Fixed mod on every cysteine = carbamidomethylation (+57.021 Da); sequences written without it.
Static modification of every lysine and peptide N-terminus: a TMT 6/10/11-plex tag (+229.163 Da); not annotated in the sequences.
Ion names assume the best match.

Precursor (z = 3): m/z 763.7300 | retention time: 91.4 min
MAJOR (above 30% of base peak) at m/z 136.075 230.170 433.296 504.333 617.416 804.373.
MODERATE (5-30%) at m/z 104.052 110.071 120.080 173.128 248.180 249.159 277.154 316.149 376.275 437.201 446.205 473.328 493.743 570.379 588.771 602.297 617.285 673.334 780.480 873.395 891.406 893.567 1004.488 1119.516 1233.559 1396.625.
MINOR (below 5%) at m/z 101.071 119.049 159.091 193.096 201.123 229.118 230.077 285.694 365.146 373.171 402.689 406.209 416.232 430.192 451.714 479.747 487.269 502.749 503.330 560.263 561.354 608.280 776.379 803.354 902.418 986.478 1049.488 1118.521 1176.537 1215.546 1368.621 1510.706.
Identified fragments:
376.275: y1 +K
433.296: y2 +G
504.333: y3 +A
617.416: y4 +I
780.480: y5 +Y
893.567: y6 +L
416.232: b2 +GE
487.269: b3 +A
602.297: b4 +D
673.334: b5 +A
804.373: b6 +M
891.406: b7 +S
1004.488: b8 +L
1119.516: b9 +D
1176.537: b10 +G
1233.559: b11 +G
1396.625: b12 +Y
873.395: b7-H2O
986.478: b8-H2O
1215.546: b11-H2O
776.379: a6
1368.621: a12
173.128: int. SL-CO
201.123: int. SL
229.118: int. LD
230.077: int. DGG
249.159: int. YL-CO
277.154: int. YL
316.149: int. SLD
373.171: int. SLDG
104.052: M immonium
136.075: Y immonium
230.170: cleaved tag
Best match: GEADAMSLDGGYLYIAGK (confidence 99%)
PTMs: only the fixed ones
Chemical formula: C96[13C]8H163N21[15N]2O32S
Source protein: Serotransferrin (TF, Q29443)
Residues: 406-423
Neutral mass: 2288.168 Da
Residues whose order the peaks leave open: G1-E2

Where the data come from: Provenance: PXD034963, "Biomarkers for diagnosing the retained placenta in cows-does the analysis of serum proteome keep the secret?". Sample: Bos taurus. Conditions of this sample: material: serum; time: 12-24 h after calving; mixed groups: retained placenta and physiologic puerperium samples plus pooled internal standard. The proteins underwent trypsin digestion. Instrument = Q Exactive.